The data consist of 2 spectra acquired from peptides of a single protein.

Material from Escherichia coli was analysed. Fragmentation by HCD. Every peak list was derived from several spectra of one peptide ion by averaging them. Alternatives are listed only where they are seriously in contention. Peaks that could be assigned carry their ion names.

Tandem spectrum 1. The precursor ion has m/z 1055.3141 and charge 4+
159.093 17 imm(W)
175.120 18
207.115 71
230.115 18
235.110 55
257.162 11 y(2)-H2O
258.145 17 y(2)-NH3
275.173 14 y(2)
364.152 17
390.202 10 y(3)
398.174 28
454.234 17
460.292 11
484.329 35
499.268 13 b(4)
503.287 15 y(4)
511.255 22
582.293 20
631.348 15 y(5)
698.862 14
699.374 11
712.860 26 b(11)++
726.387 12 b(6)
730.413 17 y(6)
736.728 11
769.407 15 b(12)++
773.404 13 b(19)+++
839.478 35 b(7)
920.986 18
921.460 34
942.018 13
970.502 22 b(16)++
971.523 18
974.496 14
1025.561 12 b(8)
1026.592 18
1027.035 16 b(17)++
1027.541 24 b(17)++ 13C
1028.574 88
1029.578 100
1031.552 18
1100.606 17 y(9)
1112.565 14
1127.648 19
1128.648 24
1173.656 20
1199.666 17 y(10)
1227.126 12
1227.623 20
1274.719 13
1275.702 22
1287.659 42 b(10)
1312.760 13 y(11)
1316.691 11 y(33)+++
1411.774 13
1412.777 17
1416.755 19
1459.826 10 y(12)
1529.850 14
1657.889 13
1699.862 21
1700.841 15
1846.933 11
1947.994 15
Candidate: NRLDNIIWFDHLSTDVIHQVVDKFIVELQVQLDQK
Certainty: firm

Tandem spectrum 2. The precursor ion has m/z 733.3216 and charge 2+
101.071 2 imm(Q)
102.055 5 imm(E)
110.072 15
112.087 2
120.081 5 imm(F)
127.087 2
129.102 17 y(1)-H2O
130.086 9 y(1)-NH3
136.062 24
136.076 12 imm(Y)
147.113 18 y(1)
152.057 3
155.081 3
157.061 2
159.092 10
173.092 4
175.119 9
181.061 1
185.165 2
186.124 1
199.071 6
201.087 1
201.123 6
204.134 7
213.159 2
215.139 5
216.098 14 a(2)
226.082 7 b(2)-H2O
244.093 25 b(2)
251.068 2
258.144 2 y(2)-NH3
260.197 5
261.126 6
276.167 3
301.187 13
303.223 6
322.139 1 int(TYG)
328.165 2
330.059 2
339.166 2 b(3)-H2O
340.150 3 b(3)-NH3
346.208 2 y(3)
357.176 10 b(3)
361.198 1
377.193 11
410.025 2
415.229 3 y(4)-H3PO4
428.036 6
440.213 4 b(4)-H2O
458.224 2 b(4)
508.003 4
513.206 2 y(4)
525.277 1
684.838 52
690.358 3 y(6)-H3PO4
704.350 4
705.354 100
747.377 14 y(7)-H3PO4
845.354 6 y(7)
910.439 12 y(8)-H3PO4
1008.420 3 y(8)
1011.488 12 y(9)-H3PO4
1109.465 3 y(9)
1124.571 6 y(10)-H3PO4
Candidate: NELTYGFQS(+79.97)AQK
Certainty: firm

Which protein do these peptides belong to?
ATP-dependent Clp protease ATP-binding subunit ClpA (clpA, P0ABH9).

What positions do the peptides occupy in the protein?
NRLDNIIWFDHLSTDVIHQVVDKFIVELQVQLDQK (642-676), NELTYGFQSAQK (740-751).

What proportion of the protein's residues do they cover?
The peptides cover 47 of the 758 residues, i.e. 6%.